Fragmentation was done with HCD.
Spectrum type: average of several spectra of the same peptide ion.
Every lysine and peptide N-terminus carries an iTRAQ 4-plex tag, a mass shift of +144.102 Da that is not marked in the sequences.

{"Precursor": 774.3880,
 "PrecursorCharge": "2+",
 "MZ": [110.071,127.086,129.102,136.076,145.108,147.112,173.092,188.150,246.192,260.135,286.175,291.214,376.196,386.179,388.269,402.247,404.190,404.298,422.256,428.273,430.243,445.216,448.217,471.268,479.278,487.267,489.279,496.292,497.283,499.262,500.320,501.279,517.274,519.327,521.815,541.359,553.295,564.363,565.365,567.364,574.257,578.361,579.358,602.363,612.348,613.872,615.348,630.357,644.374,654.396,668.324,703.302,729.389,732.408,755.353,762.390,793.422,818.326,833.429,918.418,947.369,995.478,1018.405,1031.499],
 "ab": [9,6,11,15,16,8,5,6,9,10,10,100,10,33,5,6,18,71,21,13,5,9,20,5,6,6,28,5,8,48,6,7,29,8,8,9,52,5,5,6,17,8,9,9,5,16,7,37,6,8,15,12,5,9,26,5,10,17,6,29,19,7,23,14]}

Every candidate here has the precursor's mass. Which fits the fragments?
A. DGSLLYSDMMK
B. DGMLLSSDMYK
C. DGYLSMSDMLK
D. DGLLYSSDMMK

A = DGSLLYSDMMK.

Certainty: 0.99
Marked peaks: 291.214 y(1), 553.295 y(3), 499.262 b(4)-18, 630.357 b(5), 386.179 b(3)-18, 517.274 b(4), 918.418 y(6), 489.279 a(4), 755.353 y(5), 422.256 y(2), 404.190 b(3), 145.108 tag ion, 668.324 y(4), 136.076 immonium Y, 1031.499 y(7), 260.135 b(1), 793.422 b(6), 376.196 a(3), 602.363 a(5), 995.478 b(8), 612.348 b(5)-18